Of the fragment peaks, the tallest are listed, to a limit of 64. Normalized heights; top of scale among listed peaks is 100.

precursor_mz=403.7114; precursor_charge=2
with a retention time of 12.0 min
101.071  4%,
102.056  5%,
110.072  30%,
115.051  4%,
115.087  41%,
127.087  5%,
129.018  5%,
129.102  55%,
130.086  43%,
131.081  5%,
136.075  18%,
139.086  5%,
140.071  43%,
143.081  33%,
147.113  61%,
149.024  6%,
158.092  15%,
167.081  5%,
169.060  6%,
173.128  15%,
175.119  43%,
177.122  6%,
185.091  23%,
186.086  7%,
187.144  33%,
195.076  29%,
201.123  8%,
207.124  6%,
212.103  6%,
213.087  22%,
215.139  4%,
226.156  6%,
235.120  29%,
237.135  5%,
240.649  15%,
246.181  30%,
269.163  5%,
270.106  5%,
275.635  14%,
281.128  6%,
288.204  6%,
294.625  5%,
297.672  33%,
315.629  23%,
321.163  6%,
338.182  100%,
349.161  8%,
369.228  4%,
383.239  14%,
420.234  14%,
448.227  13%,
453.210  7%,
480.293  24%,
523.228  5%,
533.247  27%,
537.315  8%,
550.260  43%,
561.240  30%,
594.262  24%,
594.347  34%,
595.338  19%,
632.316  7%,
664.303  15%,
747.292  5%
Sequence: NPHPDVK, 65%
Neutral mass: 805.408 Da
Annotation:
101.071  4% (n/a),
102.056  5% (n/a),
110.072  30% (H immonium),
115.051  4% (n/a),
115.087  41% (n/a),
127.087  5% (n/a),
129.018  5% (n/a),
129.102  55% (y1-H2O),
130.086  43% (y1-NH3),
131.081  5% (n/a),
136.075  18% (n/a),
139.086  5% (n/a),
140.071  43% (n/a),
143.081  33% (n/a),
147.113  61% (y1),
149.024  6% (n/a),
158.092  15% (n/a),
167.081  5% (n/a),
169.060  6% (n/a),
173.128  15% (n/a),
175.119  43% (n/a),
177.122  6% (n/a),
185.091  23% (n/a),
186.086  7% (n/a),
187.144  33% (n/a),
195.076  29% (b2-NH3),
201.123  8% (n/a),
207.124  6% (n/a),
212.103  6% (b2),
213.087  22% (n/a),
215.139  4% (n/a),
226.156  6% (n/a),
235.120  29% (n/a),
237.135  5% (n/a),
240.649  15% (n/a),
246.181  30% (y2),
269.163  5% (n/a),
270.106  5% (n/a),
275.635  14% (n/a),
281.128  6% (b5++),
288.204  6% (n/a),
294.625  5% (n/a),
297.672  33% (n/a),
315.629  23% (n/a),
321.163  6% (a3),
338.182  100% (y6-NH3++),
349.161  8% (b3),
369.228  4% (n/a),
383.239  14% (n/a),
420.234  14% (n/a),
448.227  13% (n/a),
453.210  7% (n/a),
480.293  24% (n/a),
523.228  5% (n/a),
533.247  27% (a5),
537.315  8% (n/a),
550.260  43% (n/a),
561.240  30% (b5),
594.262  24% (n/a),
594.347  34% (n/a),
595.338  19% (n/a),
632.316  7% (n/a),
664.303  15% (n/a),
747.292  5% (n/a)

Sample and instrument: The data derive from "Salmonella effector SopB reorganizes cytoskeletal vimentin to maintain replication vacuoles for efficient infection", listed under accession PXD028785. Organism: Homo sapiens. Cleavage enzyme: trypsin. These are HCD spectra acquired on Q Exactive HF.